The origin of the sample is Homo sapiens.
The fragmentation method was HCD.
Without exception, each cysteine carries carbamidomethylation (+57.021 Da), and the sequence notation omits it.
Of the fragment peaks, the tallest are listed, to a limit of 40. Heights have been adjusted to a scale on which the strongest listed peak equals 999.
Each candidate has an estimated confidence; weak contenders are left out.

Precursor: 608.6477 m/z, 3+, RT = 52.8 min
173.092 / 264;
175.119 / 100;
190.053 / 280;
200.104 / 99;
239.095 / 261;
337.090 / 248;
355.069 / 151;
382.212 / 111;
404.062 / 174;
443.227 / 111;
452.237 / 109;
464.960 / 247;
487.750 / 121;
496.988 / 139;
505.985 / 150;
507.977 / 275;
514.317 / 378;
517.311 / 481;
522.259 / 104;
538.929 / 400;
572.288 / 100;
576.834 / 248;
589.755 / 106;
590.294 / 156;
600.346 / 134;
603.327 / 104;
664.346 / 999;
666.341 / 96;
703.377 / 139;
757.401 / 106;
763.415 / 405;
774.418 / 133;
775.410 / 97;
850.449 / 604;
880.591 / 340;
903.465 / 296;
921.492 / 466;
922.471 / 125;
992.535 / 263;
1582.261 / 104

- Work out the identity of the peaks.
  173.09 is b2, 175.12 is y1, 200.10 is int AQ, 382.21 is y6²⁺, 443.23 is b5, 452.24 is y8-H2O²⁺, 517.31 is y4, 572.29 is b6-H2O, 590.29 is b6, 600.35 is y5-CH4SO, 664.35 is y5, 703.38 is b7, 757.40 is b8-NH3, 763.42 is y6, 774.42 is b8, 850.45 is y7, 903.47 is b9, 921.49 is y8

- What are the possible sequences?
  ATAQAFLAEASVM[+15.9949]TQLR (99%)

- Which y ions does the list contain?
  y1, y4, y5, y6, y7 and y8.